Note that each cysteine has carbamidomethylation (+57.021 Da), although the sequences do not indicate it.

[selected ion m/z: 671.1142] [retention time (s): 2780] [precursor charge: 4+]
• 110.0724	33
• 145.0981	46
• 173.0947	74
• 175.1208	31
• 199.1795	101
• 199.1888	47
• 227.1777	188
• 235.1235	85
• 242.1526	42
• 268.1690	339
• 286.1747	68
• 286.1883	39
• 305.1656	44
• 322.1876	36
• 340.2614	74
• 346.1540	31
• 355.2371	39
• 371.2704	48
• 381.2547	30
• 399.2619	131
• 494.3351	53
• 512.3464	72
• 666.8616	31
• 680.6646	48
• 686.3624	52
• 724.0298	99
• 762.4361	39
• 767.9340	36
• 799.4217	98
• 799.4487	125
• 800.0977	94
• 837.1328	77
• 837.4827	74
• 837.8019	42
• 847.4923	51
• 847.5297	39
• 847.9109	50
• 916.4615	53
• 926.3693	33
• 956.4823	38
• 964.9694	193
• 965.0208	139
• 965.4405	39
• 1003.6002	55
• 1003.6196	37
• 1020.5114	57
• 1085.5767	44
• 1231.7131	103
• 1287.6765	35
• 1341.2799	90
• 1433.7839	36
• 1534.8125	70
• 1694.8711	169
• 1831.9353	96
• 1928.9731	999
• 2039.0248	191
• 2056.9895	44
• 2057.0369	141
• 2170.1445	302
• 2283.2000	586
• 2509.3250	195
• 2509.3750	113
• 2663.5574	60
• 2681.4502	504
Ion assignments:
175.12 y_1+ +R
322.19 y_2+ +F
847.49 y_7+
1003.60 y_8+ +R
1231.71 y_10+ +LD
1433.78 y_12+ +SD
1534.81 y_13+ +T
1694.87 y_14+ +C
1831.94 y_15+ +H
916.46 y_15++
1928.97 y_16+ +P
964.97 y_16++
2057.04 y_17+ +Q
2170.14 y_18+ +I
1085.58 y_18++
724.03 y_18+++
2283.20 y_19+ +L
799.42 y_20+++ +L
2509.38 y_21+ +L
837.13 y_21+++
173.09 b_2+ +AT
286.17 b_3+ +L
399.26 b_4+ +L
512.35 b_5+ +L
305.17 y_2-NH3+
956.48 y_16-NH3++
2039.02 y_17-H2O+
1020.51 y_17-NH3++
268.17 b_3-H2O+
381.25 b_4-H2O+
494.34 b_5-H2O+
145.10 a_2+
666.86 p-NH3++++
2681.45 p+
199.18 LL-CO internal
227.18 LL internal
242.15 IQ internal
340.26 LLL internal
355.24 LIQ internal
110.07 imm. H
First choice: ATLLLIQPHCTSDLDRVEALIFR
P(correct): 0.99
Molecular formula: C119H197N33O35S
Calculated monoisotopic mass: 2680.4371 Da
Mass error: -3.5 ppm
Intensity explained: 78%
Protein: Angiotensinogen (Agt, P11859)
Protein positions: 331-353
Species: Mus musculus
Residues the ladder does not order: A1-T2, S12-D13, L14-D15, V17-I21

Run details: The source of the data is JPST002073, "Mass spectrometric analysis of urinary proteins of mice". Species of origin: Mus musculus. The study identifies urinary proteins that rise when proximal tubular endocytic uptake via megalin is lost. Urine from conditional megalin knockout mice was compared with control mice, and urine from cilastatin-treated C57BL/6J mice with vehicle-treated mice, with four mice per group and two injections per sample. Experimental condition: material: urine. Digestion of the proteins employed trypsin. Mass spectrometer: TripleTOF 5600.